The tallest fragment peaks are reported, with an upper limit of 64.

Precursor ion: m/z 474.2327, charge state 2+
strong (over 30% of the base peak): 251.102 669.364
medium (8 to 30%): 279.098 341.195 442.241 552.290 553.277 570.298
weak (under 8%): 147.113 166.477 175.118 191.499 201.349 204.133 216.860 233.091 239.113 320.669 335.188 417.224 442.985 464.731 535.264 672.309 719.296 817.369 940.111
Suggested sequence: DYVQTHGK
Certainty: 99%
Mods: none; Calculated mass: 946.4508 Da; Precursor mass error: +0.0 ppm; Explained intensity: 79%; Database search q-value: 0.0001; From protein: DUF366 domain-containing protein (Bd2230, Q6MKZ6); Taxon: Bdellovibrio bacteriovorus; Stretches of unproven order: D1-Y2
What each peak is: {"a2": 251.102, "y6": 669.364, "y4": 442.241, "b2": 279.098, "y5-NH3": 553.277, "y5-H2O": 552.290, "y3": 341.195, "y5": 570.298, "y1": 147.113, "y2": 204.133, "TH internal": 239.113, "y6++": 335.188}

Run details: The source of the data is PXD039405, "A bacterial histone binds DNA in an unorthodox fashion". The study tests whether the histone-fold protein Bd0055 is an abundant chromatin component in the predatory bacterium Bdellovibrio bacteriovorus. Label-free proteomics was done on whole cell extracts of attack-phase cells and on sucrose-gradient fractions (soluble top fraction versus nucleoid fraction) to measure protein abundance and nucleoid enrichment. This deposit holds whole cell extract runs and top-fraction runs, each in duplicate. Whole cell extracts or sucrose-gradient fractions digested with LysC/trypsin (iST PreOmics kit); nano-LC C18 with DMSO/formic acid gradients; data-dependent positive mode on Q Exactive (HCD) or LTQ Orbitrap Velos (CID); MaxQuant label-free quantification. Sample details: organism: Bdellovibrio bacteriovorus; material: cells; extract: whole cell extract; method: Q Exactive, HCD, 120 min gradient. Digestion was done with trypsin. Ions fragmented via HCD.